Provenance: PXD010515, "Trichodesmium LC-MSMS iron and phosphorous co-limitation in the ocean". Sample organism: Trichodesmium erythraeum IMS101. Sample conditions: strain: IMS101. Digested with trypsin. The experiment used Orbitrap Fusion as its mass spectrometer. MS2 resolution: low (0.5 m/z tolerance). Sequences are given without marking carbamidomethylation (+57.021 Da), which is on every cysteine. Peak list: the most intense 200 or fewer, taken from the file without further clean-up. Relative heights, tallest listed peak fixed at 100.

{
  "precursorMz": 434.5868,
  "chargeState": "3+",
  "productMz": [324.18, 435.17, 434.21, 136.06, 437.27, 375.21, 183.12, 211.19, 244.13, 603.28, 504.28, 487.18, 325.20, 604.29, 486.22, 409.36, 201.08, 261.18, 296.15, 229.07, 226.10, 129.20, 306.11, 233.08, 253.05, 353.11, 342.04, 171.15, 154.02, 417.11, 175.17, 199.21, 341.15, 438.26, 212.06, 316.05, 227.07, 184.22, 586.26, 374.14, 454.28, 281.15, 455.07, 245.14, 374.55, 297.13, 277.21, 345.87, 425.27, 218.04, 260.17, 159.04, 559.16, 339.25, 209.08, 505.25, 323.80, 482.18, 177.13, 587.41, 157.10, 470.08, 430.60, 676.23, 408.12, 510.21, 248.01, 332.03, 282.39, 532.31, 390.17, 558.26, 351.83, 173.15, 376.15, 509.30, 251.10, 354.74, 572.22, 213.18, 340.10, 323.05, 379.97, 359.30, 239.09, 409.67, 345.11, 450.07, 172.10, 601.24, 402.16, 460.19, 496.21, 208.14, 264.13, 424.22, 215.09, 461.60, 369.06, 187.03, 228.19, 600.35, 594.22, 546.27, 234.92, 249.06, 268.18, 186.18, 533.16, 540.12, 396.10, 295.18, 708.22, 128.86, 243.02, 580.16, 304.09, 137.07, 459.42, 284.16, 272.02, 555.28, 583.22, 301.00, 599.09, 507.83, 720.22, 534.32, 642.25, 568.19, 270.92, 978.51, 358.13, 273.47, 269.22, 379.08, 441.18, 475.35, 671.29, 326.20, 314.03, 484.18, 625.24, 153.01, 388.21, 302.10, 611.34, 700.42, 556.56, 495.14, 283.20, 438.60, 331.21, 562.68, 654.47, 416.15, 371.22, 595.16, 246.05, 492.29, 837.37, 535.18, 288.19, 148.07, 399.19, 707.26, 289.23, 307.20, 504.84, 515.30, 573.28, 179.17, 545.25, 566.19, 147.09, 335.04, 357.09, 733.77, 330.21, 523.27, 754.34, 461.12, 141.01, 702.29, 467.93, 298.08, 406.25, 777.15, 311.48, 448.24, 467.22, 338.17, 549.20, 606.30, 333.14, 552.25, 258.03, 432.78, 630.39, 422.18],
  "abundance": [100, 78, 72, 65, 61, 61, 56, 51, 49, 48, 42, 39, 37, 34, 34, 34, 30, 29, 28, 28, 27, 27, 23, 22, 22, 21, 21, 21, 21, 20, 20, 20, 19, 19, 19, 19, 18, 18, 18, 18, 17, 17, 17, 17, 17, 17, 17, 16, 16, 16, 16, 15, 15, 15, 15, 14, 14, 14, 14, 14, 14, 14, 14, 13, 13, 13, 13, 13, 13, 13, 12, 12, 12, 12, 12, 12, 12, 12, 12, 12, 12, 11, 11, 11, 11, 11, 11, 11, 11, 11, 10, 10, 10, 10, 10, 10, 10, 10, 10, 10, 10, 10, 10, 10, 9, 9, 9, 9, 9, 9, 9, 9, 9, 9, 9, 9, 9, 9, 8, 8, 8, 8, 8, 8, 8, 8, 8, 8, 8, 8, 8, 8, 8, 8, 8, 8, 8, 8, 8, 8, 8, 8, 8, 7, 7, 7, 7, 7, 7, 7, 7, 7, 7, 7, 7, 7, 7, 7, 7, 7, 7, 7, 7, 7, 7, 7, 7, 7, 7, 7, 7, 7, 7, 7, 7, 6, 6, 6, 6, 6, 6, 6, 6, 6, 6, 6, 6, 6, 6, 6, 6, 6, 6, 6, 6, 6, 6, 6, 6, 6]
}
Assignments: [(136.06, "immonium Y"), (147.09, "y1"), (183.12, "a2"), (211.19, "b2"), (244.13, "y2-NH3"), (261.18, "y2"), (324.18, "b3"), (351.83, "y6++"), (375.21, "y3"), (376.15, "y3 isotope"), (437.27, "b4"), (438.26, "b4 isotope"), (487.18, "y4-NH3"), (504.28, "y4"), (546.27, "y9++"), (600.35, "b5"), (603.28, "y5"), (702.29, "y6"), (978.51, "y8")]
Call: LPIIYVVENNK (99%)
Intensity explained: 24%; Backbone bonds with an ion: 9 of 10; Protein match: Pyruvate dehydrogenase E1 component subunit alpha (pdhA, Q10UV4); Position in protein: 187-197; Protein's organism: Trichodesmium erythraeum; Neutral mass: 1300.739 Da